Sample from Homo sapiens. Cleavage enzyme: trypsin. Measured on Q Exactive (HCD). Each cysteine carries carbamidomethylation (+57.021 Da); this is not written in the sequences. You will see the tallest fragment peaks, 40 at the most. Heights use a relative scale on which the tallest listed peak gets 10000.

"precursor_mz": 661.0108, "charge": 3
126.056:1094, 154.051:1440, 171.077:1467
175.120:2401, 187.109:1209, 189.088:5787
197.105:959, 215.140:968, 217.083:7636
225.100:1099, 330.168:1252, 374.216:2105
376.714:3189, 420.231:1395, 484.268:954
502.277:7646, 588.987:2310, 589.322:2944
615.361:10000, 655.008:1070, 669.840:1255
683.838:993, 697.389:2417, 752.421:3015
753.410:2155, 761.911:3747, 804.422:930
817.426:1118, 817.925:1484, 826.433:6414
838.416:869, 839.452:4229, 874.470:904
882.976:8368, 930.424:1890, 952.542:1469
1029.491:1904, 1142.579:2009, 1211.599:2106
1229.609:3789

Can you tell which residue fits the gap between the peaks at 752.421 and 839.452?
The spacing of 87.031 matches serine (S), whose residue mass is 87.032.

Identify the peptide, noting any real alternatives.
SQ[Deamidated]LEEGREVLSHLQAQR, probability 98%

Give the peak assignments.
y1 (175.120), a2 (189.088), internal-SH-CO (197.105), b2 (217.083), internal-SH (225.100), b3 (330.168), y3 (374.216), y6^2+ (376.714), y7^2+ (420.231), y4-H2O (484.268), y4 (502.277), y15^3+ (588.987), y15^3+ isotope (589.322), y5 (615.361), precursor-H2O^3+ (655.008), b12^2+ (683.838), y12^2+ (697.389), y6 (752.421), y13^2+ (761.911), y14-H2O^2+ (817.426), y14-NH3^2+ (817.925), y14^2+ (826.433), y7 (839.452), y15-NH3^2+ (874.470), y15^2+ (882.976), b8 (930.424), y8 (952.542), b9 (1029.491), b10 (1142.579), b11-H2O (1211.599), b11 (1229.609)